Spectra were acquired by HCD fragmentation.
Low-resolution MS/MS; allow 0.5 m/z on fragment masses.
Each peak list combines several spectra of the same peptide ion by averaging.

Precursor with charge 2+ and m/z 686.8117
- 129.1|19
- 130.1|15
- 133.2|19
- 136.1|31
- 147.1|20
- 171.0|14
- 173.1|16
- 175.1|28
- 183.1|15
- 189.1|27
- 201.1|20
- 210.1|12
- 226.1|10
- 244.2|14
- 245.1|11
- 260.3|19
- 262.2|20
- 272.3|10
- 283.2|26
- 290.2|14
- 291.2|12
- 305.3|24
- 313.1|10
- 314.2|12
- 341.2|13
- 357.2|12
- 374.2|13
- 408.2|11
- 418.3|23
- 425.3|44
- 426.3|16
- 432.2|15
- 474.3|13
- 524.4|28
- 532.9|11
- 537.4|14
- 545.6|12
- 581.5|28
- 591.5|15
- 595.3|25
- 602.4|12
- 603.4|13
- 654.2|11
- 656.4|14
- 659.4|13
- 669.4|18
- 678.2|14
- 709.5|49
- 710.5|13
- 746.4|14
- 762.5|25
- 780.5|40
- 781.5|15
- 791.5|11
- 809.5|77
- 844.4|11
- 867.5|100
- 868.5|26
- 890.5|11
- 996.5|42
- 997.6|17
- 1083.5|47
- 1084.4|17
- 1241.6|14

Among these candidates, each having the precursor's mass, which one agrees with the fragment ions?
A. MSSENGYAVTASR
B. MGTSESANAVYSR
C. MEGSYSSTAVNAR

The peptide is MGTSESANAVYSR (B).

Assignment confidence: secure
Fragment ions: imm. Y 136.1 | b2-H2O 171.0 | y1 175.1 | b2 189.1 | y2-H2O 244.2 | y2 or a3 262.2 | b3 290.2 | y3 425.3 | y3 13C 426.3 | y4 524.4 | y5 595.3 | y6 709.5 | y6 13C 710.5 | y7-H2O 762.5 | y7 780.5 | y7 13C 781.5 | y8 867.5 | y8 13C 868.5 | y9 996.5 | y9 13C 997.6 | y10 1083.5 | y10 13C 1084.4 | y12 1241.6